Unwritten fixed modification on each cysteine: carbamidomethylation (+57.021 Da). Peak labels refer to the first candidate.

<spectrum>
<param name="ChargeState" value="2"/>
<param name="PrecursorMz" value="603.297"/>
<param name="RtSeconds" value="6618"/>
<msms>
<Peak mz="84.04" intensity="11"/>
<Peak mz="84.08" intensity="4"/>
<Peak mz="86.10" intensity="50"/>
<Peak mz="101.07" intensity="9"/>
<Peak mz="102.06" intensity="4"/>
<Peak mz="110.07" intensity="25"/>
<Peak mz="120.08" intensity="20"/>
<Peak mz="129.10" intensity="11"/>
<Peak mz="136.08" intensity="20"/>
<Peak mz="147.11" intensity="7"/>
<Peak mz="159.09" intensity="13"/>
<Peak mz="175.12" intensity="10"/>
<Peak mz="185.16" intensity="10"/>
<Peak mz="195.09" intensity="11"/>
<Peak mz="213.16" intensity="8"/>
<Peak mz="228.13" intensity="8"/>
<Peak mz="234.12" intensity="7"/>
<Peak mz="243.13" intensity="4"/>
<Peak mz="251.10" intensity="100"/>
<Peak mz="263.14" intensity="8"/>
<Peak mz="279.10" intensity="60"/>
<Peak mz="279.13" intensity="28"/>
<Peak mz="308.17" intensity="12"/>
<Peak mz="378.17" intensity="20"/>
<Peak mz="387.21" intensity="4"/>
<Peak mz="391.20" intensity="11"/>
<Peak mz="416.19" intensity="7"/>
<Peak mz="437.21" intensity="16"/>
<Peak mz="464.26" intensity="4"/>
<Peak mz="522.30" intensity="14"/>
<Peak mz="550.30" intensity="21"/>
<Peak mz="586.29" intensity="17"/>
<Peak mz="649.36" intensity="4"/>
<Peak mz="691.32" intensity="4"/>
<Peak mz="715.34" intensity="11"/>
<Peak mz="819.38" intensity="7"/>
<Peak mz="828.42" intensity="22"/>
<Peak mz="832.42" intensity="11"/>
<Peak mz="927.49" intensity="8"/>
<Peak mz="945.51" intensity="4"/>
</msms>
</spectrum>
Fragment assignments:
- 279.13: y2
- 416.19: y3
- 586.29: y5
- 715.34: y6
- 828.42: y7
- 927.49: y8
- 279.10: b2
- 378.17: b3
- 251.10: a2
- 185.16: int(VL-CO)
- 195.09: int(GH)
- 213.16: int(VL)
- 243.13: int(LE)
- 263.14: int(YV)
- 308.17: int(LGH)
- 437.21: int(ELGH)
- 84.04: immonium E-H2O
- 86.10: immonium L/I
- 102.06: immonium E
- 110.07: immonium H
- 136.08: immonium Y
Proposed peptide: DYVLELGHPY - very high
Calculated monoisotopic mass: 1204.5764 Da
Share of listed intensity explained: 73%
Bonds covered: 6 of 9
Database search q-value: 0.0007
Protein match: THO complex subunit 5 homolog (Thoc5, Q8BKT7)
Order not shown by the fragments: D1-Y2, L6-G7, P9-Y10

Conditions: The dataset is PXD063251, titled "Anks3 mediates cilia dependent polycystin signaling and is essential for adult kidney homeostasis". Biological source: Mus musculus. Experimental condition: strain: Pkd1 flox/flox; Pax8rtTA; TetOCre; material: primary kidney cell culture; extract: anti-Anks3 immunoprecipitate, 75 kDa gel band. The sample was digested using trypsin. For these measurements the instrument was Q Exactive Plus.